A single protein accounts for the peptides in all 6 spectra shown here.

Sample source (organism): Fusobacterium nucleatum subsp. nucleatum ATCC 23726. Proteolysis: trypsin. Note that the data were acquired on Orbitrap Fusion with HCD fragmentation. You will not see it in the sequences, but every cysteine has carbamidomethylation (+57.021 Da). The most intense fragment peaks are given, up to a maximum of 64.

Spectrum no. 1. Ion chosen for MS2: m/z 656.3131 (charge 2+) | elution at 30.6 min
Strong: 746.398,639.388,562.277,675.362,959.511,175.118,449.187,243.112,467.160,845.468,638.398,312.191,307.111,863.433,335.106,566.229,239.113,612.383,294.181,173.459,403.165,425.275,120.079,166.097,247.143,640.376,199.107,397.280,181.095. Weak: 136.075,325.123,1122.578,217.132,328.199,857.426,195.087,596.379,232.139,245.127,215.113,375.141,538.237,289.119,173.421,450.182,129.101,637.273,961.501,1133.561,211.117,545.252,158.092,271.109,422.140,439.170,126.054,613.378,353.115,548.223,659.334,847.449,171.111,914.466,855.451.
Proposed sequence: (ac)-M(ox)YNVAIIGCGR (near certain, 99%)
Ion assignments:
746.40,y7
562.28,y5
675.36,y6
959.51,y9
175.12,y1
467.16,b3
845.47,y8
863.43,b7
335.11,b2-H2O
566.23,b4
397.28,internal VAII
136.08,immonium Y
325.12,a2
1122.58,y10
232.14,y2
215.11,y2-NH3
375.14,y3-NH3
538.24,a4
289.12,b2-CH4SO
545.25,y5-NH3
158.09,y1-NH3
439.17,a3
353.12,b2
548.22,b4-H2O
171.11,internal VA

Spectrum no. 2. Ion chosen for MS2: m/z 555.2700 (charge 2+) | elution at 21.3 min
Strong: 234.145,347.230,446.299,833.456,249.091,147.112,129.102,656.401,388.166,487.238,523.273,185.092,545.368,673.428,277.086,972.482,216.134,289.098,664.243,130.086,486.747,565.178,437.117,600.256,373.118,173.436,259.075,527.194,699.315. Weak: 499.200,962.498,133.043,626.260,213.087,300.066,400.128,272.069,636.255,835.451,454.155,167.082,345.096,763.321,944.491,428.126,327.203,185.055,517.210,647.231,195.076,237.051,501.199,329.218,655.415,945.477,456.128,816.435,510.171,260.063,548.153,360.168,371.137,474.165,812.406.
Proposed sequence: M(ox)ECQVVLSK (near certain, 99%)
Ion assignments:
234.15,y2
347.23,y3
446.30,y4
833.46,y7
249.09,a2
147.11,y1
129.10,y1-H2O
656.40,y6-NH3
388.17,internal CQV
487.24,internal CQVV
523.27,precursor-CH4SO++
545.37,y5
673.43,y6
277.09,b2
216.13,y2-H2O
289.10,internal CQ
664.24,b5
130.09,y1-NH3
565.18,b4
437.12,b3
373.12,b3-CH4SO
259.08,b2-H2O
699.32,b6-CH4SO
962.50,y8
133.04,immonium C(cam)
213.09,b2-CH4SO
944.49,y8-H2O
327.20,internal QVV
517.21,internal ECQV
329.22,y3-H2O
655.42,y6-H2O
945.48,y8-NH3
816.44,y7-NH3
548.15,b4-NH3

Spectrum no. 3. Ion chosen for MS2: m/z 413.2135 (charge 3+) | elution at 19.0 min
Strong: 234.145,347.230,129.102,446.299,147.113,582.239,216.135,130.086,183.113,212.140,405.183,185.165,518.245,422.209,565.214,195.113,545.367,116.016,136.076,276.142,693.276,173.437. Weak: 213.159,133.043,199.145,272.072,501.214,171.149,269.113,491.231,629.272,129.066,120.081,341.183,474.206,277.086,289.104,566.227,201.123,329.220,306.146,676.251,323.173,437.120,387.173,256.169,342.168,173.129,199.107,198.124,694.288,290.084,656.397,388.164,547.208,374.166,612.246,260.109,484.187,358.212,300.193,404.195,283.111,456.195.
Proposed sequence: KM(ox)ECQVVLSK (near certain, 99%)
Ion assignments:
234.15,y2
347.23,y3
129.10,y1-H2O
446.30,y4
147.11,y1
216.14,y2-H2O
130.09,y1-NH3
183.11,internal LS-H2O
212.14,b2-CH4SO
405.18,b3
185.17,internal VL-CO
565.21,b4
545.37,y5
276.14,b2
693.28,b5
213.16,internal VL
133.04,immonium C(cam)
199.15,internal VV
272.07,internal EC-H2O
501.21,b4-CH4SO
171.15,internal VV-CO
629.27,b5-CH4SO
341.18,b3-CH4SO
277.09,internal M(ox)E
201.12,internal LS
329.22,y3-H2O
676.25,b5-NH3
437.12,internal M(ox)EC
387.17,b3-H2O
173.13,internal LS-CO
290.08,internal EC
656.40,y6-NH3
388.16,b6-NH3++
547.21,b4-H2O
300.19,internal VLS
283.11,b4++

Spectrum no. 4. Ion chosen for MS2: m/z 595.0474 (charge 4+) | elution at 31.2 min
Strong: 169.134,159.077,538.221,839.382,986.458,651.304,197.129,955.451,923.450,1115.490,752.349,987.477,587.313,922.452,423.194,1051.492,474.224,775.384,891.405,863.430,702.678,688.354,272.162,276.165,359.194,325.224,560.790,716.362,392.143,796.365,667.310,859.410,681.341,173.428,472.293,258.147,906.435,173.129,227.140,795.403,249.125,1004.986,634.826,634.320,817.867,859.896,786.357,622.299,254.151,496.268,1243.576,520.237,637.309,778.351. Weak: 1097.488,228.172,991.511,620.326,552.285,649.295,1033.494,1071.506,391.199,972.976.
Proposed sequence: TGLPVKFDEFKEFSTLDM(ox)EK (near certain, 99%)
Ion assignments:
169.13,internal PV-CO
159.08,b2
538.22,y4
839.38,y7
986.46,y8
651.30,y5
197.13,internal PV
955.45,y15++
923.45,y15-CH4SO++
1115.49,y9
752.35,y6
922.45,y8-CH4SO
423.19,y3
1051.49,y9-CH4SO
474.22,y4-CH4SO
775.38,y7-CH4SO
891.41,y14++
702.68,y17+++
688.35,y6-CH4SO
272.16,b3
359.19,y3-CH4SO
325.22,internal PVK
716.36,internal PVKFDE
859.41,y14-CH4SO++
472.29,internal PVKF
258.15,y2-H2O
1004.99,y16++
817.87,y13++
622.30,y10++
254.15,b3-H2O
1243.58,y10
637.31,y15+++
1097.49,y9-H2O
228.17,internal VK
552.29,internal FKEF
391.20,internal KFD

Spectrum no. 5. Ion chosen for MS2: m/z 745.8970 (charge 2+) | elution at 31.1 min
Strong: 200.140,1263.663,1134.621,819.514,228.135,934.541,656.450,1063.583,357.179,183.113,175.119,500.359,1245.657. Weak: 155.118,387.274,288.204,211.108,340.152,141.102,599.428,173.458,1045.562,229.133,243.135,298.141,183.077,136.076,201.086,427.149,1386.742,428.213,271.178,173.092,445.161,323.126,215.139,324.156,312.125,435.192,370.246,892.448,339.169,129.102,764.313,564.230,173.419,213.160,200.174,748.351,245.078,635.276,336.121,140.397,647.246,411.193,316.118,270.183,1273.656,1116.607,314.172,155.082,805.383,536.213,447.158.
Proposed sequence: NIEAEDYGVIVIR (near certain, 99%)
Ion assignments:
200.14,a2
1263.66,y11
1134.62,y10
819.51,y7
228.14,b2
934.54,y8
656.45,y6
1063.58,y9
357.18,b3
175.12,y1
500.36,y4
1245.66,y11-H2O
387.27,y3
288.20,y2
211.11,b2-NH3
340.15,b3-NH3
599.43,y5
243.14,internal IE
183.08,internal EA-H2O
136.08,immonium Y
201.09,internal EA
428.21,b4
271.18,y2-NH3
173.09,internal EA-CO
445.16,internal EAED
215.14,internal IE-CO
435.19,internal DYGV
370.25,y3-NH3
339.17,b3-H2O
213.16,internal VI
245.08,internal ED
336.12,internal DYG
411.19,b4-NH3
316.12,internal AED
270.18,internal GVI
1116.61,y10-H2O
314.17,internal IEA

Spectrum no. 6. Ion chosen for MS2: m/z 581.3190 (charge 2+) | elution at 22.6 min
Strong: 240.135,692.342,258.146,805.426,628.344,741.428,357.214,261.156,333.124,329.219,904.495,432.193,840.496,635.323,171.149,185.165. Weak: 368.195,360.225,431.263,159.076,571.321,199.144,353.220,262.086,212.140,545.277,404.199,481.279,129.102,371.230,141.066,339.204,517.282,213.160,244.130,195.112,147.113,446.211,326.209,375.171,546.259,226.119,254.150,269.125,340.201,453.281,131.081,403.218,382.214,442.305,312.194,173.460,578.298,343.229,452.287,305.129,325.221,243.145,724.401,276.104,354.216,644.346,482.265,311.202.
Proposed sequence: GTVVIGGM(ox)AVNK (near certain, 99%)
Ion assignments:
240.14,b3-H2O
692.34,y7
258.15,b3
805.43,y8
628.34,y7-CH4SO
741.43,y8-CH4SO
357.21,b4
261.16,y2
333.12,internal GGM(ox)A
329.22,a4
904.50,y9
432.19,internal M(ox)AVN
840.50,y9-CH4SO
635.32,y6
171.15,internal VV-CO
185.17,internal VI-CO
360.23,y3
431.26,y4
159.08,b2
571.32,y6-CH4SO
199.14,internal VV
262.09,internal GGM(ox)
129.10,y1-H2O
141.07,b2-H2O
339.20,b4-H2O
213.16,internal VI
244.13,y2-NH3
147.11,y1
375.17,internal IGGM(ox)
131.08,a2
403.22,y8++
578.30,y5
452.29,b5-H2O
243.15,y2-H2O
276.10,internal GM(ox)A

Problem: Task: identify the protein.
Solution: Oxidoreductase, NAD-binding domain protein (wlbA, D5RFG6).

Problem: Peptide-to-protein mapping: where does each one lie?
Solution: MYNVAIIGCGR (1-11), KMECQVVLSK (50-59), MECQVVLSK (51-59), NIEAEDYGVIVIR (216-228), GTVVIGGMAVNK (259-270), TGLPVKFDEFKEFSTLDMEK (340-359).

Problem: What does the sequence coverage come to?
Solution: Out of 359 residues, 66; that is 18%.